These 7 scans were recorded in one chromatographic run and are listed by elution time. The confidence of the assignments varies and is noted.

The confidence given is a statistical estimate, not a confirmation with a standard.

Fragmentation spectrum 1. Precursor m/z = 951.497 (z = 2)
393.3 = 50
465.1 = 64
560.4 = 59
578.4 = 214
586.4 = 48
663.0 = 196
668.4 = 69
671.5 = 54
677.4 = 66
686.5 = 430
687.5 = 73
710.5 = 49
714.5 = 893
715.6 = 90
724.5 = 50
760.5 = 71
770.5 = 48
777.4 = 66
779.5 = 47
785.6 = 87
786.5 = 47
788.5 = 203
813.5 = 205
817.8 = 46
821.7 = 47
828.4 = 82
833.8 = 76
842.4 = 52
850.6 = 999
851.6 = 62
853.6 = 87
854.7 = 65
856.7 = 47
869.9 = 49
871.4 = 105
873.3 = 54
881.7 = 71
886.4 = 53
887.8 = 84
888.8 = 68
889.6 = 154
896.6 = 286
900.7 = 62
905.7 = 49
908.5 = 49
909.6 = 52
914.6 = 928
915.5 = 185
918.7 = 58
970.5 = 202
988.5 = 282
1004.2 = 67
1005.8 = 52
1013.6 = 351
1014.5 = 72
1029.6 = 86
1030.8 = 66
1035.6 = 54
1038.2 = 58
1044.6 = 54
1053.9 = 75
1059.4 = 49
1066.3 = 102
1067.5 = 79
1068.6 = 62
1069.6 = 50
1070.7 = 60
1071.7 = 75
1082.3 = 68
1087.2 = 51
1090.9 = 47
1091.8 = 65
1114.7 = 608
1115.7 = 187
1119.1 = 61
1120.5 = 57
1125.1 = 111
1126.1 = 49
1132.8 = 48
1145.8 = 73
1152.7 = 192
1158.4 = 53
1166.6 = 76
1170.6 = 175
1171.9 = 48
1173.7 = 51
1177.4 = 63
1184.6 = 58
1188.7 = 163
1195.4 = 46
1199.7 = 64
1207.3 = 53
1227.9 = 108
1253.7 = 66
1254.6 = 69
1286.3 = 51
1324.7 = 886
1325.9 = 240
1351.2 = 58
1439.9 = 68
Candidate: LFDSDPITVTVPVEVS(+27.99)R [85%]; another sequence or form [15%]
Matched intensity: 54% | Measured neutral mass: 1900.979 Da
Ion assignments: 560.4 b5-H2O, 578.4 b5, 663.0 y12^2+, 714.5 y6, 715.6 y6 M+1, 760.5 a7, 770.5 b7-H2O, 788.5 b7, 813.5 y7, 889.6 b8, 896.6 y8-H2O, 914.6 y8, 915.5 y8 M+1, 970.5 b9-H2O, 988.5 b9, 1013.6 y9, 1014.5 y9 M+1, 1071.7 b10-H2O, 1114.7 y10, 1115.7 y10 M+1, 1170.6 b11-H2O, 1188.7 b11, 1227.9 y11, 1324.7 y12, 1325.9 y12 M+1, 1439.9 y13

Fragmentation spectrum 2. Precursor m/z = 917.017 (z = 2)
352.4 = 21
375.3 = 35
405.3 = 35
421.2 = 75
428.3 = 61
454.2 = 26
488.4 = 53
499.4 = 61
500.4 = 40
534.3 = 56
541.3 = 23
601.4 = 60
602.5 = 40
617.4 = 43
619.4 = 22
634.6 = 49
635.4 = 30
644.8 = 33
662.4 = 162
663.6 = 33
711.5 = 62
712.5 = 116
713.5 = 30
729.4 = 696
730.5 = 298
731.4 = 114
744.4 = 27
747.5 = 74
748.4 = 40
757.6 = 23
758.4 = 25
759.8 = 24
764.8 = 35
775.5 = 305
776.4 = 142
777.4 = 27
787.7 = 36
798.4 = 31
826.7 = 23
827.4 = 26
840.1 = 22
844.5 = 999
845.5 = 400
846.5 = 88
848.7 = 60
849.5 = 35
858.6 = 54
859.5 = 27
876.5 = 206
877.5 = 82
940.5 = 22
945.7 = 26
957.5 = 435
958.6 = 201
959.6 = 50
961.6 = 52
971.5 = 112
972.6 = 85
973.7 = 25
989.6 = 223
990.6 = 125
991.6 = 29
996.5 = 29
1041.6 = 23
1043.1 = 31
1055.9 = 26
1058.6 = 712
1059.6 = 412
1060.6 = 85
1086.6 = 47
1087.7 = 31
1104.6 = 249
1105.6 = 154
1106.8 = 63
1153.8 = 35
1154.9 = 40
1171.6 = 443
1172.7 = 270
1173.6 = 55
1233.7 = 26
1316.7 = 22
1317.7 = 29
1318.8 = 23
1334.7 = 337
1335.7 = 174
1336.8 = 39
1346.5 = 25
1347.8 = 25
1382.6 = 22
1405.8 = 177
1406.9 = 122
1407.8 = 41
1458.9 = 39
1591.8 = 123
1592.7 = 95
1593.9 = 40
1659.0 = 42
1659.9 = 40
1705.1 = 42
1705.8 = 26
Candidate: KLWAYLTIN(+0.98)QLLAER [99%]
Matched intensity: 79% | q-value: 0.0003 | Measured neutral mass: 1832.019 Da
Ion assignments: 375.3 y3, 428.3 b3, 499.4 b4, 601.4 y5, 662.4 b5, 663.6 b5 M+1, 711.5 y6-H2O, 729.4 y6, 730.5 y6 M+1, 747.5 a6, 758.4 b6-NH3, 775.5 b6, 776.4 b6 M+1, 827.4 y7-NH3, 844.5 y7, 845.5 y7 M+1, 876.5 b7, 877.5 b7 M+1, 940.5 y8-NH3, 957.5 y8, 958.6 y8 M+1, 971.5 b8-H2O, 972.6 b8-H2O M+1, 989.6 b8, 990.6 b8 M+1, 1041.6 y9-NH3, 1058.6 y9, 1059.6 y9 M+1, 1086.6 b9-H2O, 1104.6 b9, 1105.6 b9 M+1, 1171.6 y10, 1172.7 y10 M+1, 1316.7 y11-H2O, 1334.7 y11, 1335.7 y11 M+1, 1405.8 y12, 1406.9 y12 M+1, 1458.9 b12, 1591.8 y13, 1592.7 y13 M+1, 1659.0 b14, 1659.9 b14 M+1, 1705.1 y14

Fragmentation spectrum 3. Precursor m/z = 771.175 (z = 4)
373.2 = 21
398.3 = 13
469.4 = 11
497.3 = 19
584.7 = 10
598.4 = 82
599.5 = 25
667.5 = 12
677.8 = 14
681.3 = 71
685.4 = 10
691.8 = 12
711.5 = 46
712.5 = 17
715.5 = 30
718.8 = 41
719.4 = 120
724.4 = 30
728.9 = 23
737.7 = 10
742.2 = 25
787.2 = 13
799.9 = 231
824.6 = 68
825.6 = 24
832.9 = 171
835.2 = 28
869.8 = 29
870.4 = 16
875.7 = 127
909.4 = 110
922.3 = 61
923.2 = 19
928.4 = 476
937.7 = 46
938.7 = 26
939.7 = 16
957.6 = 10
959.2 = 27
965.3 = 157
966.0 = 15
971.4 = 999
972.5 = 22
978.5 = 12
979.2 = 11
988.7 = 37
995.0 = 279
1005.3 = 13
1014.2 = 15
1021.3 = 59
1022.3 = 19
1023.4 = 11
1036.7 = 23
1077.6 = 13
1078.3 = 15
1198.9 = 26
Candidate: VAEGTQVLELPFKGDDITMVLILPKPEK isolated at M+1 [65%]; VAEGTQ(+0.98)VLELPFKGDDITMVLILPKPEK [10%]; another sequence or form [25%]
Deamidation and a 13C precursor both add about 1 Da.
Measured neutral mass: 3080.671 Da (M+1 peak)
Ion assignments under the best match: 373.2 y3, 598.4 y5, 599.5 y5 M+1, 681.3 y18^3+, 711.5 y6, 712.5 y6 M+1, 799.9 y21^3+, 824.6 y7, 825.6 y7 M+1, 832.9 y22^3+, 835.2 y15^2+, 909.4 b9-H2O, 928.4 y25^3+, 937.7 y8, 938.7 y8 M+1, 965.3 y26-H2O^3+ or y26-NH3^3+, 995.0 y27^3+, 1021.3 y18^2+, 1036.7 y9, 1198.9 y21^2+

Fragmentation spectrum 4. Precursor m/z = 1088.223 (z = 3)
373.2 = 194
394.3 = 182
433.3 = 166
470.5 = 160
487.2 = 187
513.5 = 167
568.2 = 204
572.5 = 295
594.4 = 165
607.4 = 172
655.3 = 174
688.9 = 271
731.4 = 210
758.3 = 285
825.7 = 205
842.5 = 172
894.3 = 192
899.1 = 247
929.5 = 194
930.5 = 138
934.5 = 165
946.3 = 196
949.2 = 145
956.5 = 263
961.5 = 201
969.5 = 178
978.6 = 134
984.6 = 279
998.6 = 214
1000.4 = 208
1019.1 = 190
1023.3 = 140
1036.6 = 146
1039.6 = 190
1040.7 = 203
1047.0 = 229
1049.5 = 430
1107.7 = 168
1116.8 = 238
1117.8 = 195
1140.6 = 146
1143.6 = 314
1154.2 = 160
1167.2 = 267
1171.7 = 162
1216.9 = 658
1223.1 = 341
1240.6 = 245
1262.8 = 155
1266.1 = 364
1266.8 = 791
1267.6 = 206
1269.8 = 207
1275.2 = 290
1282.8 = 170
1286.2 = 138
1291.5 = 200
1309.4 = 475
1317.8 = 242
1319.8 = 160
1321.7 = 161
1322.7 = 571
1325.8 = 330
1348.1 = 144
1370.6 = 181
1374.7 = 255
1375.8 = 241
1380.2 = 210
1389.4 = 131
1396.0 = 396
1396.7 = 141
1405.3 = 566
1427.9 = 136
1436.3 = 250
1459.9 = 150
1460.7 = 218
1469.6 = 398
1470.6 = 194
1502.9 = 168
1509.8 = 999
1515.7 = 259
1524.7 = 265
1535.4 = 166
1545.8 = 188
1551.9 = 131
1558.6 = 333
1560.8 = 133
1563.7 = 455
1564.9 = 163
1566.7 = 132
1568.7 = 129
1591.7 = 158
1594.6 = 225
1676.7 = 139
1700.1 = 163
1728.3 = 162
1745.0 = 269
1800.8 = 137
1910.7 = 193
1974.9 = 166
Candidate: DQFNLIVFSTEATQWRPSLVPASAENVNK isolated at M+1 [65%]; DQFNLIVFSTEATQWRPSLVPASAEN(+0.98)VNK [5%]; DQFNLIVFSTEATQ(+0.98)WRPSLVPASAENVNK [5%]; DQFNLIVFSTEATQWRPSLVPASAENVN(+0.98)K [5%]; another sequence or form [20%]
Measured neutral mass: 3261.647 Da (M+1 peak)
Ion assignments under the best match: 373.2 b3-H2O, 487.2 b4-H2O, 731.4 b6, 929.5 y9, 930.5 y9 M+1, 949.2 y17^2+, 984.6 y18^2+, 1036.6 a9, 1167.2 b20^2+, 1216.9 y22^2+, 1266.1 y23^2+, 1322.7 y24^2+, 1325.8 y13, 1436.3 y26^2+, 1509.8 y27^2+, 1558.6 b28^2+, 1594.6 b14

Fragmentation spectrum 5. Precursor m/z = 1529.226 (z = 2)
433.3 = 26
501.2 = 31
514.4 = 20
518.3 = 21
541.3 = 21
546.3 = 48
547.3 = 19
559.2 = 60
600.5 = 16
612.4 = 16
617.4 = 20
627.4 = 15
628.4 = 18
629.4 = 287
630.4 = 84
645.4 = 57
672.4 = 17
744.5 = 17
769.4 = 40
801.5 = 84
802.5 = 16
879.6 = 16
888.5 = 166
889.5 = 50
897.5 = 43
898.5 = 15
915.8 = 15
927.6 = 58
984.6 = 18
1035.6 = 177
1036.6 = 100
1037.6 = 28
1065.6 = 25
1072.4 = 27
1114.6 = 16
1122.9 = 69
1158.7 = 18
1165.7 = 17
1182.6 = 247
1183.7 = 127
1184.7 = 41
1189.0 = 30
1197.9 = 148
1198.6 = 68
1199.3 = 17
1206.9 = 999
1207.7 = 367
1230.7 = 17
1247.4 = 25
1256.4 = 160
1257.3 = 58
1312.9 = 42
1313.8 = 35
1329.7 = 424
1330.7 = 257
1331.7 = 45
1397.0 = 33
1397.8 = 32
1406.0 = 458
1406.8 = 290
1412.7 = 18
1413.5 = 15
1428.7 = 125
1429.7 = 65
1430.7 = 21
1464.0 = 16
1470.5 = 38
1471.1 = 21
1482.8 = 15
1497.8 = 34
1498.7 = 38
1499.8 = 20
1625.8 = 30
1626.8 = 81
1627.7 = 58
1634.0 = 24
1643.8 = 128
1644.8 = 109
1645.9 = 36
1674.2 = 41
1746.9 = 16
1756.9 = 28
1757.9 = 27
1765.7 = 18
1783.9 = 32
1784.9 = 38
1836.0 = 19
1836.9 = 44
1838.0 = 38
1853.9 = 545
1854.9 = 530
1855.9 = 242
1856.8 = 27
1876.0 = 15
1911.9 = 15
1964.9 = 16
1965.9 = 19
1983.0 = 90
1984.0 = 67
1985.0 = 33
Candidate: MDWLVPATC(+57.02)EPIQSVFFFSGDKYYR isolated at M+1 [95%]
Matched intensity: 74% | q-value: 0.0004 | Measured neutral mass: 3056.437 Da (M+1 peak)
Ion assignments: 433.3 b3, 501.2 y3, 518.3 a4, 546.3 b4, 547.3 b4 M+1, 617.4 a5, 627.4 b5-H2O, 629.4 y4, 630.4 y4 M+1, 645.4 b5, 801.5 y6, 802.5 y6 M+1, 888.5 y7, 889.5 y7 M+1, 897.5 b8-NH3, 898.5 b8-NH3 M+1, 927.6 y15^2+, 1035.6 y8, 1036.6 y8 M+1, 1182.6 y9, 1183.7 y9 M+1, 1197.9 y20-H2O^2+, 1206.9 y20^2+, 1256.4 y21^2+, 1312.9 y22^2+, 1329.7 y10, 1330.7 y10 M+1, 1406.0 y23^2+, 1428.7 y11, 1429.7 y11 M+1, 1497.8 y12-H2O, 1498.7 y12-NH3, 1499.8 y12-NH3 M+1, 1625.8 y13-H2O, 1626.8 y13-NH3, 1627.7 y13-NH3 M+1, 1643.8 y13, 1644.8 y13 M+1, 1756.9 y14, 1757.9 y14 M+1, 1836.0 y15-H2O, 1836.9 y15-NH3, 1838.0 y15-NH3 M+1, 1853.9 y15, 1854.9 y15 M+1, 1983.0 y16, 1984.0 y16 M+1

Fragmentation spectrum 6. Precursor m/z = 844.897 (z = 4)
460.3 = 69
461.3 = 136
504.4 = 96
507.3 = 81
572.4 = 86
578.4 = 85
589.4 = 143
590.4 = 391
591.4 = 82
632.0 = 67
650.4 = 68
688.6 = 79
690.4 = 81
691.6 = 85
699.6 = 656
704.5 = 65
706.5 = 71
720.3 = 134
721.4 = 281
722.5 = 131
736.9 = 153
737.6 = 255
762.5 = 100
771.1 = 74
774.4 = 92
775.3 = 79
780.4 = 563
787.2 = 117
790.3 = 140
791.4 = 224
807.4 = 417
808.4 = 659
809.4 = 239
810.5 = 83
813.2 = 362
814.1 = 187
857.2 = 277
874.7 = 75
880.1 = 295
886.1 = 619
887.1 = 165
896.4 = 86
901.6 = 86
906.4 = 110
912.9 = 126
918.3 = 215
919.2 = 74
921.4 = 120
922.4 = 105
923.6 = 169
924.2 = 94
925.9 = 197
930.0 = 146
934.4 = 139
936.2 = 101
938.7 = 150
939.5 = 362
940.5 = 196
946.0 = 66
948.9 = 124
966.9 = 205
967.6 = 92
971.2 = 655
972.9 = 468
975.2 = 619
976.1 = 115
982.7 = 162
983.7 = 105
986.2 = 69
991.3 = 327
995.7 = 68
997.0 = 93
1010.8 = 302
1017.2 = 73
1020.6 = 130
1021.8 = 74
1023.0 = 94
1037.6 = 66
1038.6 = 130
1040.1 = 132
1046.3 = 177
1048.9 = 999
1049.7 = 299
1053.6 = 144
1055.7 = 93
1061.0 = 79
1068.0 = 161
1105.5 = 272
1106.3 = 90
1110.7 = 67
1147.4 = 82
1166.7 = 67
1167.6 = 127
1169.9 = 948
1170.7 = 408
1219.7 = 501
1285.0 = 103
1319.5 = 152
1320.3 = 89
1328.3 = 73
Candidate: GRFPLYN(+0.98)LGFGHNVDFNFLEVMSMENN(+0.98)GR [35%]; GRFPLYNLGFGHN(+0.98)VDFNFLEVMSMENN(+0.98)GR [30%]; GRFPLYNLGFGHNVDFN(+0.98)FLEVMSMENN(+0.98)GR [10%]; GRFPLYN(+0.98)LGFGHNVDFNFLEVMSMEN(+0.98)NGR [5%]; another sequence or form [20%]
Positional isomers that this scan does not fully resolve.
Measured neutral mass: 3375.559 Da
Ion assignments under the best match: 461.3 y4, 590.4 y5, 591.4 y5 M+1, 704.5 y6-NH3, 706.5 a6, 721.4 y6, 722.5 y6 M+1, 791.4 y7-NH3, 808.4 y7, 809.4 y7 M+1, 921.4 y8-H2O, 939.5 y8, 940.5 y8 M+1, 972.9 b25^3+, 1038.6 y9, 1048.9 b18^2+, 1166.7 b10, 1167.6 y10, 1169.9 b20^2+, 1219.7 b21^2+

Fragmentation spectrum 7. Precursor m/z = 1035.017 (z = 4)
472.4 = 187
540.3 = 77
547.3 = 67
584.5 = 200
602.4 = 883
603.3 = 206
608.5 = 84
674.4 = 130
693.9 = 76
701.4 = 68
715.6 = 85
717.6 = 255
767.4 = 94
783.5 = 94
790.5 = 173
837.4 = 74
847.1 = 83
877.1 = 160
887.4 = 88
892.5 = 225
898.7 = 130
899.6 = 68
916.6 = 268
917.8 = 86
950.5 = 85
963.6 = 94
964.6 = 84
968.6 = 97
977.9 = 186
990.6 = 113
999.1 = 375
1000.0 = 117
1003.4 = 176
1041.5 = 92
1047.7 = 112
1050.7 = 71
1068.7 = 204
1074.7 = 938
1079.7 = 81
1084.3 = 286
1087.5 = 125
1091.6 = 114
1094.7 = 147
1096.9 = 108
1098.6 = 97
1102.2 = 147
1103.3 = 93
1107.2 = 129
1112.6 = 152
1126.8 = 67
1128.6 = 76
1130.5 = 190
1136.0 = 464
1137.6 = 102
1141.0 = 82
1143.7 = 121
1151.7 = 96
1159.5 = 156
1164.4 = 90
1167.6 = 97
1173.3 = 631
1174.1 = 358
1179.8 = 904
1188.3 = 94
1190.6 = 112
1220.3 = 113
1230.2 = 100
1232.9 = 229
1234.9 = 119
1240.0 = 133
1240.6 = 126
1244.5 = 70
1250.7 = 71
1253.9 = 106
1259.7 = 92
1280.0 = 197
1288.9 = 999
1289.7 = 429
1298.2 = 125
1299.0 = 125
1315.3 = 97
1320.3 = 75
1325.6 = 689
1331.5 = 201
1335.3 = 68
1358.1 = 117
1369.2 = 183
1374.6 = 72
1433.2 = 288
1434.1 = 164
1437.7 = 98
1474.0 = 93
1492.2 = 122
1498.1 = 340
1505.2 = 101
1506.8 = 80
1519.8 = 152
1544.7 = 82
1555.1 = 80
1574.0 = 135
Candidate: N(+0.98)NNEKDM(+15.99)ALTAFVLISLQEAKDIC(+57.02)EEQVNSLPGSITK [45%]; NN(+0.98)NEKDM(+15.99)ALTAFVLISLQEAKDIC(+57.02)EEQVNSLPGSITK [20%]; NNN(+0.98)EKDM(+15.99)ALTAFVLISLQEAKDIC(+57.02)EEQVNSLPGSITK [20%]; NNNEKDM(+15.99)ALTAFVLISLQEAKDIC(+57.02)EEQVNSLPGSITK isolated at M+1 [5%]
Measured neutral mass: 4136.039 Da
Ion assignments under the best match: 602.4 y6, 603.3 y6 M+1, 701.4 y13^2+, 715.6 y7, 916.6 y9, 917.8 y9 M+1, 999.1 b26^3+, 1050.7 y19-H2O^2+, 1074.7 b28^3+ or b19^2+, 1130.5 b10-H2O, 1143.7 y11, 1179.8 y32^3+ or y21^2+, 1288.9 b23^2+, 1433.2 b25^2+, 1498.1 b26^2+

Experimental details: The specimen is from Homo sapiens. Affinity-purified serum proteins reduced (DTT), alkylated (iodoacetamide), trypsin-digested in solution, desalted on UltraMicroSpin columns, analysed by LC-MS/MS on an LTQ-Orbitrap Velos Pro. The peptides come from proteins digested with trypsin. Recorded with CID fragmentation (instrument: LTQ Orbitrap Velos). Fragments were measured at unit resolution, so match them within 0.5 m/z.